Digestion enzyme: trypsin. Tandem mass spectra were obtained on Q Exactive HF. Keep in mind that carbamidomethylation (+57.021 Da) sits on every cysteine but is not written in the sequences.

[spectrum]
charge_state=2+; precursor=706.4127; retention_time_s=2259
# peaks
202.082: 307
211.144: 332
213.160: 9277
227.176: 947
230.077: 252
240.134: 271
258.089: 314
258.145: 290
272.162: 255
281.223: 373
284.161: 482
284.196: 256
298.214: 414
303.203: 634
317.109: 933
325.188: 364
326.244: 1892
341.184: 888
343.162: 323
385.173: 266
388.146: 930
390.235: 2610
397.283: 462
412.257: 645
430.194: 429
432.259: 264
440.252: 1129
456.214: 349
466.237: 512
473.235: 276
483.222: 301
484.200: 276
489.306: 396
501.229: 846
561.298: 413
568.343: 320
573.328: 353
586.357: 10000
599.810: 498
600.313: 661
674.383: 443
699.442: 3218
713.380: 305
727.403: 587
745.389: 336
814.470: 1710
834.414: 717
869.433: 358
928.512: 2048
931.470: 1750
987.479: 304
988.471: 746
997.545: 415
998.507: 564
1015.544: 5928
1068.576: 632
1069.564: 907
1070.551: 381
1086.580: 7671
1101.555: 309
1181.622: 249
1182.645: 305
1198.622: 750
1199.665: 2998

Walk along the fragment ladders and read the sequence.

The precursor has m/z 706.4127 and charge 2+, which gives a neutral mass of 1410.811 Da.

y series, C-terminal residue first, counted from water plus a proton (19.018):
y? 303.203: +284.185 = maybe K + R; order not shown
y? 390.235: +87.032 = S
y? 489.306: +99.071 = V
y? 586.357: +97.051 = P
y? 699.442: +113.085 = L/I
y? 814.470: +115.028 = D
y? 928.512: +114.042 = N
y? 1015.544: +87.032 = S
y? 1086.580: +71.036 = A
y? 1199.665: +113.085 = L/I
Subtracting the last y ion from MH+: 212.15 = maybe L/I + V; order not shown

b ladder (N-terminus first), start = proton (1.007):
b2 213.160: +212.153 = maybe L/I + V; order not shown
b3 326.244: +113.084 = L/I
b4 397.283: +71.039 = A
b? 713.380: +316.097 = residues not identified by this step

Sequence with mass gaps: [gap 212.153]LASNDLPVS[gap 284.185]. Each L may be isoleucine.

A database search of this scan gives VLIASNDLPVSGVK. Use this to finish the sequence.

VL accounts for the 212.153 gap (calc. 212.152).
GVK accounts for the 284.185 gap (calc. 284.185).
The peptide's calculated mass is 1410.808 Da.

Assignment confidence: 99%
Marked peaks: 202.082 (internal-SN); 211.144 (internal-LP); 213.160 (b2); 227.176 (internal-LI); 230.077 (internal-ND); 272.162 (internal-IAS); 284.161 (internal-PVS); 298.214 (internal-LIA); 303.203 (y3); 317.109 (internal-SND); 326.244 (b3); 341.184 (internal-PVSG); 343.162 (internal-NDL); 388.146 (internal-ASND); 390.235 (y4); 397.283 (b4); 430.194 (internal-SNDL); 440.252 (internal-PVSGV); 489.306 (y5); 568.343 (y6-18); 586.357 (y6); 699.442 (y7); 713.380 (b7); 814.470 (y8); 928.512 (y9); 1015.544 (y10); 1068.576 (y11-18); 1069.564 (y11-17); 1086.580 (y11); 1182.645 (y12-17); 1199.665 (y12)